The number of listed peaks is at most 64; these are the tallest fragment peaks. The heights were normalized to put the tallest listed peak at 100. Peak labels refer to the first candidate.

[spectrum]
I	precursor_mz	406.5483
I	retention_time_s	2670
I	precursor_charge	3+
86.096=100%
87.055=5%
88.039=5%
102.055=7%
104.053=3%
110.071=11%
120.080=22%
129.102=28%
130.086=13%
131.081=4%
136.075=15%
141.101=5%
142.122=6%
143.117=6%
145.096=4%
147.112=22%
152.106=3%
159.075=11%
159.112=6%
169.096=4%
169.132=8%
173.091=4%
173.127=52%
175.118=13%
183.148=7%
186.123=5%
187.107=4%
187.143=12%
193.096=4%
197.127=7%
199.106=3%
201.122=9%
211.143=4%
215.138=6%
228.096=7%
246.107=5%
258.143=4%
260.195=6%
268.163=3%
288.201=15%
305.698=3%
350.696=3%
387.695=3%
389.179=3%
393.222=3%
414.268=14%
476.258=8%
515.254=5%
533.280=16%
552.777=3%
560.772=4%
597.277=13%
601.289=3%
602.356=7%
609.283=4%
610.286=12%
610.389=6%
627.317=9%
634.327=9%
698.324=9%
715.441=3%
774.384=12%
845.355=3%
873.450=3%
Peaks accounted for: 175.118 y1, 288.201 y2, 627.317 y5, 774.384 y6, 387.695 y6(2+), 873.450 y7, 187.107 b2, 610.286 y5-17, 169.096 b2-18, 159.112 a2, 228.096 int SSA-18, 246.107 int SSA, 258.143 int SAV, 86.096 imm(L/I), 88.039 imm(D), 110.071 imm(H), 120.080 imm(F)
Peptide call: VSSAVFSHDLR
ID confidence: very strong, 99%
Also possible: none
Elemental formula: C53H84N16O17
Monoisotopic mass: 1216.6200 Da
Precursor error: +2.5 ppm
Protein: Chromodomain-helicase-DNA-binding protein 1-like (CHD1L, A0A671WCL4)
Location: 1005-1015
Neutral mass: 1216.623 Da
Residues the ladder does not order: V1-S2, S3-A4, S7-D9

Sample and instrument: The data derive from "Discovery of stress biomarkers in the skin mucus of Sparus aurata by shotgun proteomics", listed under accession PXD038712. The sample was obtained from Sparus aurata. Sample conditions: material: skin mucus; treatment: hypoxia. Peptides were produced with trypsin as the protease. Run on Q Exactive.